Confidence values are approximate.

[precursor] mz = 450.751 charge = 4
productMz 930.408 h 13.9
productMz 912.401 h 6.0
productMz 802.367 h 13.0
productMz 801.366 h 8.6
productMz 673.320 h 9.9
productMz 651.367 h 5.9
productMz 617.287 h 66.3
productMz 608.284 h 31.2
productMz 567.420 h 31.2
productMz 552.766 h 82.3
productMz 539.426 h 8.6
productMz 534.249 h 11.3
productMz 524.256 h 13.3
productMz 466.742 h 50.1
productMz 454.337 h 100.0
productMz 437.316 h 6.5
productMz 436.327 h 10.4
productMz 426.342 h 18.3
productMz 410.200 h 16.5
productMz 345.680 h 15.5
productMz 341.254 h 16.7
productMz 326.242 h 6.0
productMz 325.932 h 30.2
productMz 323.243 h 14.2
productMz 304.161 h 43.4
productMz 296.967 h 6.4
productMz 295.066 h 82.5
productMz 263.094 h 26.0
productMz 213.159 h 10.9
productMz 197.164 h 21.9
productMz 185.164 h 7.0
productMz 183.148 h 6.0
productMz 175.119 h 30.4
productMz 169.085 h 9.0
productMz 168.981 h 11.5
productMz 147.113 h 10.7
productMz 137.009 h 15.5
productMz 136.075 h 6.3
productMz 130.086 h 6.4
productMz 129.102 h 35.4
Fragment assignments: 175.119 (y1) | 304.161 (y2) | 534.249 (y4) | 345.680 (y5²⁺) | 410.200 (y6²⁺) | 466.742 (y7²⁺) | 524.256 (y8²⁺) | 552.766 (y9²⁺) | 617.287 (y10²⁺) | 341.254 (b3) | 454.337 (b4) | 567.420 (b5) | 673.320 (y5-NH3) | 802.367 (y6-NH3) | 608.284 (y10-H2O²⁺) | 323.243 (b3-H2O) | 436.327 (b4-H2O) | 426.342 (a4) | 539.426 (a5) | 185.164 (internal-LV-CO) | 213.159 (internal-LV) | 326.242 (internal-LVI)
Peptide call: KLVIIEGDLERTEER
Confidence in the match: 0.99
Modified residues: none; Chemical formula: C77H134N22O27; Neutral mass: 1798.975 Da; Residues the ladder does not order: K1-V3, T12-E13

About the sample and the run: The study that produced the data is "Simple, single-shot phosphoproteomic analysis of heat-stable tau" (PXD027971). The study's record names Macaca mulatta and Rattus norvegicus. Sample details: material: dorsolateral prefrontal cortex; time: 19.5 years of age; age group: aged, low tau phosphorylation; extract: heat-stable fraction, total lysate (unenriched). Peptides were produced with trypsin as the protease. Spectra were acquired on Q Exactive.